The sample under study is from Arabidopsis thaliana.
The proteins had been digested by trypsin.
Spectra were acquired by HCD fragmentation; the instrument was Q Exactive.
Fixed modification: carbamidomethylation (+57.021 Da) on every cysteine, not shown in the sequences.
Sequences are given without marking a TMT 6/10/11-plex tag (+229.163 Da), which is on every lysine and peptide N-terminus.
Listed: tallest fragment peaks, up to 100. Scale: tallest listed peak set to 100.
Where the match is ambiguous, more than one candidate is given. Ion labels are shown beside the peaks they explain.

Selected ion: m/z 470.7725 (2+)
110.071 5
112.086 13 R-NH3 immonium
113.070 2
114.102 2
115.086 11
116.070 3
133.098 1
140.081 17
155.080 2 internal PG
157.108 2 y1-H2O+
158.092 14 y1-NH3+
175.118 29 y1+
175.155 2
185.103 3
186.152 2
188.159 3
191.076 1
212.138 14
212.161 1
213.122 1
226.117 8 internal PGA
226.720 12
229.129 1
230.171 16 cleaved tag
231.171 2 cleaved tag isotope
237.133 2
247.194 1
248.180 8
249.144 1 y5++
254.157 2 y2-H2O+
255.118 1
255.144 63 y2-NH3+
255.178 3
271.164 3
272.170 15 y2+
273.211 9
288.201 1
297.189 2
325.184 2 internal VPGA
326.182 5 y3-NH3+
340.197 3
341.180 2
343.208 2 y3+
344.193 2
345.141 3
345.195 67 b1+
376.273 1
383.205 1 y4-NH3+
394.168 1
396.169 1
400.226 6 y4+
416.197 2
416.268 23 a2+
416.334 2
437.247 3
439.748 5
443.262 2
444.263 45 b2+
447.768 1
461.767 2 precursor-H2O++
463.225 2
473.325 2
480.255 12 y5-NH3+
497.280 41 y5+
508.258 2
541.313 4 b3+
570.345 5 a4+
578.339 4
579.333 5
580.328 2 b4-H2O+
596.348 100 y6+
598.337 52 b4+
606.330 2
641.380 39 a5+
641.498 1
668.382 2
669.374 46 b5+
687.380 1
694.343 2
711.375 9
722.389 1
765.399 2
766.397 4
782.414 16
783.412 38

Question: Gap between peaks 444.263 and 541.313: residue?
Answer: The distance between the peaks is 97.050, which fits the residue mass of proline (P), 97.053.

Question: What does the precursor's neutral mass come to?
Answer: 939.530 Da [(m/z − 1.00728) × 2].

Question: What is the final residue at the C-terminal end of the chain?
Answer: Arginine, R.

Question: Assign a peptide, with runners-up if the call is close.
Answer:
1) DVPGAPR (confidence 0.99)

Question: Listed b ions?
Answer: b1, b2, b3, b4 and b5.

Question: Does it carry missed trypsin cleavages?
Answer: No missed cleavages.

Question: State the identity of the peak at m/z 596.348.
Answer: For m/z 596.348, the assignment is y6+: the last 6 residues (VPGAPR), charge 1+.

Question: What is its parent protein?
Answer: Coproporphyrinogen-III oxidase 1, chloroplastic (CPX1, Q9LR75), residues 201 to 207; the same sequence is also encoded elsewhere (other genes: 5).